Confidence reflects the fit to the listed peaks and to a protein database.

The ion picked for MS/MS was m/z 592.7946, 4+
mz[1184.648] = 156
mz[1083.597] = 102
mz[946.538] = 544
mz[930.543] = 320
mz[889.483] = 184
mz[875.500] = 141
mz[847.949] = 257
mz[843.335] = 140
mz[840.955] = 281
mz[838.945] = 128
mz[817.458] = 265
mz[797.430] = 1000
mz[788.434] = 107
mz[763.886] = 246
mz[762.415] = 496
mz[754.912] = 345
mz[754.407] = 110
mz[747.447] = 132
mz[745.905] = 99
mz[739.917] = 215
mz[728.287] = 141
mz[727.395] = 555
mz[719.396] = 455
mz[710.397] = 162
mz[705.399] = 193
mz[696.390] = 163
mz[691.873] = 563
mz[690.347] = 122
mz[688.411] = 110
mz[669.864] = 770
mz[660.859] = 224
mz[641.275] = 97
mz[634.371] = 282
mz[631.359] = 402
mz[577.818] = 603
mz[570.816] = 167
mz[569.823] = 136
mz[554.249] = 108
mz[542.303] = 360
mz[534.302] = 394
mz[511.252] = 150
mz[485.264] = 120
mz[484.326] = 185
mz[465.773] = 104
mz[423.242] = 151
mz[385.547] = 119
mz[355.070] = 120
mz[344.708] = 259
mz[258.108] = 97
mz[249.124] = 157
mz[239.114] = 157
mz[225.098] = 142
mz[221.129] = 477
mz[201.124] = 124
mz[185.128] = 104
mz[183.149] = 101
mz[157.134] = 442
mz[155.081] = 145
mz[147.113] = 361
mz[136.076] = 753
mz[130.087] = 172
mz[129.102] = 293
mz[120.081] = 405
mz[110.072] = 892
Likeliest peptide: GLTHPIRMLLEYTDSSYDEK
Certainty: 0.90
Also possible: -
Modified residues: none | Calculated monoisotopic mass: 2367.1417 Da | Precursor mass error: +3.2 ppm | Matched intensity: 22% | Backbone bonds with an ion: 5 of 19 | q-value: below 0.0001 | Organism: Mus musculus | Residues whose order the peaks leave open: G1-E11, Y12-T13, D14-S15, Y17-E19
Peaks accounted for: 110.072 -> imm H, 136.076 -> imm Y, 631.359 -> b11++, 147.113 -> y1, 754.912 -> b13-NH3++, 129.102 -> y1-H2O, 889.483 -> b8-NH3, 130.087 -> y1-NH3, 843.335 -> y7, 754.407 -> b13-H2O++, 554.249 -> y4, 641.275 -> y5

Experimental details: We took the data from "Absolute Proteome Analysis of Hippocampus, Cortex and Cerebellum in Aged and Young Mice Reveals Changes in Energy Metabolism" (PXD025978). Species sampled: Mus musculus. Sample details: strain: C57BL/10J; extract: SDS lysate, MED FASP LysC and trypsin digest. Cleaved with trypsin. MS instrument: Q Exactive HF | fragmentation: HCD.